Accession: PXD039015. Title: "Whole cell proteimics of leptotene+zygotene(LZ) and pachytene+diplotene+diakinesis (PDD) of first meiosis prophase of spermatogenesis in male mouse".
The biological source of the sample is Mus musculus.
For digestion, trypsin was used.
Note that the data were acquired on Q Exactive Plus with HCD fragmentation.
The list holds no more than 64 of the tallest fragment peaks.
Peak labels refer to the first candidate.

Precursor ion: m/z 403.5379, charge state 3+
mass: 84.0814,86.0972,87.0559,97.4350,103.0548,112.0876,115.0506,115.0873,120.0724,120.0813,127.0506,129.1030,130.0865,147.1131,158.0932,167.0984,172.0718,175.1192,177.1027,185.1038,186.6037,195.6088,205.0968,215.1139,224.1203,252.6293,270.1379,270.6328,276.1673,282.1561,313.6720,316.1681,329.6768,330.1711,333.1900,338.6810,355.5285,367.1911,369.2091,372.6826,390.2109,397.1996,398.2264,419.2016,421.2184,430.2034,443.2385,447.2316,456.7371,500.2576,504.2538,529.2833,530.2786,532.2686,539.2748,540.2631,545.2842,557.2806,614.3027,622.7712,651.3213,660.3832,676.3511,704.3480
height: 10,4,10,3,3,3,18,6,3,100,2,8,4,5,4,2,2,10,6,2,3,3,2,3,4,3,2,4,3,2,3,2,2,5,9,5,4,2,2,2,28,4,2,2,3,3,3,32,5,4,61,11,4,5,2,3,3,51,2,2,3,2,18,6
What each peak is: 147.1131: y1, 390.2109: b3, 195.6088: b3^2, 504.2538: b4, 252.6293: b4^2, 129.1030: y1-H2O, 130.0865: y1-NH3, 186.6037: b3-H2O^2, 614.3027: b5-H2O, 87.0559: a1, 276.1673: int. KF, 84.0814: imm(K-NH3), 120.0813: imm(F)
Best hit: NKFNQVESDK
ID confidence: very low
Lower-ranked matches: n/a